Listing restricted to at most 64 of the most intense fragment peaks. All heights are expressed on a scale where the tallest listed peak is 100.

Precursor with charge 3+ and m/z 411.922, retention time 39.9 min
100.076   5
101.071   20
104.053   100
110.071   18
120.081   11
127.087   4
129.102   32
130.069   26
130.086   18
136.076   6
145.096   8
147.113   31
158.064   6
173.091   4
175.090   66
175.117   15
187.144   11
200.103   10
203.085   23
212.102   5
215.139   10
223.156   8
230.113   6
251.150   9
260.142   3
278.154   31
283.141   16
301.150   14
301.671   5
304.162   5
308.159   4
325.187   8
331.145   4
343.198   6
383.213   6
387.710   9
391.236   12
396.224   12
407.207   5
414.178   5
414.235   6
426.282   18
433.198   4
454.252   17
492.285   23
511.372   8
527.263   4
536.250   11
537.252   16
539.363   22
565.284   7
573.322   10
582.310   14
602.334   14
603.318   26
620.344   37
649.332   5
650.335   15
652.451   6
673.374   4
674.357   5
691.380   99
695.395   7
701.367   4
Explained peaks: 175.117 y1+, 383.213 y3+, 454.252 y4+, 582.310 y5+, 695.395 y6+, 426.282 b4+, 539.363 b5+, 652.451 b6+, 565.284 y5-NH3+, 511.372 a5+, 101.071 imm(Q), 110.071 imm(H)
Best hit: RAVVIIQAHAR
Estimated probability: 0.99
Mods: none | Calculated monoisotopic mass: 1232.7466 Da | Share of listed intensity explained: 16% | Backbone bonds with an ion: 6 of 10 | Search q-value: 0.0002 | Measured neutral mass: 1232.744 Da
Looks chimeric with: MAQTIMK (2+, m/z 411.71): 147.113 y1+, 203.085 b2+, 278.154 y2+, 331.145 b3+, 391.236 y3+, 492.285 y4+, 620.344 y5+, 691.380 y6+

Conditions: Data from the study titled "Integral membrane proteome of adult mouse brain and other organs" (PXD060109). This sample is of Mus musculus origin. Sample conditions: genotype: wild type; material: kidney; extract: integral membrane fraction (carbonate-extracted); time: adult. The peptides result from digestion with trypsin.